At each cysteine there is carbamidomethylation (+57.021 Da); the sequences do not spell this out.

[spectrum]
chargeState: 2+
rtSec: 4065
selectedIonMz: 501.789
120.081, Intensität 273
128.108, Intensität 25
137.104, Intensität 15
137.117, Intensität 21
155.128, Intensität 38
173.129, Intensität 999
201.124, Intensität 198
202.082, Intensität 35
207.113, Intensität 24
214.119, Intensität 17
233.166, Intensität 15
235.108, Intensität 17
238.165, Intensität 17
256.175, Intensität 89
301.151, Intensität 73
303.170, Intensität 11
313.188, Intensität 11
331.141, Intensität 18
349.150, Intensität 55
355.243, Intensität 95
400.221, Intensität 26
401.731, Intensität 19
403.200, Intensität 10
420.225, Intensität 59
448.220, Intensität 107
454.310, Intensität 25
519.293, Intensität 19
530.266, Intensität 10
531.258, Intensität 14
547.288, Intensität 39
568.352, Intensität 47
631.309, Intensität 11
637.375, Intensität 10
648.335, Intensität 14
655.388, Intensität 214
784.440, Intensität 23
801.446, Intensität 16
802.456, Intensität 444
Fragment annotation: imm. F 120.081, y1-H2O 137.117, y1 155.128, a2 173.129, b2 201.124, int(SN) 202.082, int(FS-CO) 207.113, int(NV) 214.119, int(FS) 235.108, y2-H2O 238.165, y2 256.175, int(SNV) 301.151, int(NVV) 313.188, int(FSN-H2O) 331.141, int(FSN) 349.150, y3 355.243, int(SNVV) 400.221, y7^2 401.731, int(FSNV) 448.220, y4 454.310, b5-H2O 531.258, y5 568.352, b6-NH3 631.309, y6-H2O 637.375, b6 648.335, y6 655.388, y7-H2O 784.440, y7 802.456
Potential peptides:
* SLFSNVVTK(+8.01)	secure
Elemental formula: C39[13C]6H75N9[15N]2O14
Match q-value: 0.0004
Protein: Bifunctional purine biosynthesis protein ATIC (ATIC, P31939)
Location: 398-406
Protein's organism: Homo sapiens
Residues whose order the peaks leave open: S1-L2

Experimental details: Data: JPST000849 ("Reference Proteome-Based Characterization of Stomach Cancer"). Species of origin: Homo sapiens. Proteolysis was carried out with trypsin. Mass spectrometer Q Exactive, fragmentation HCD.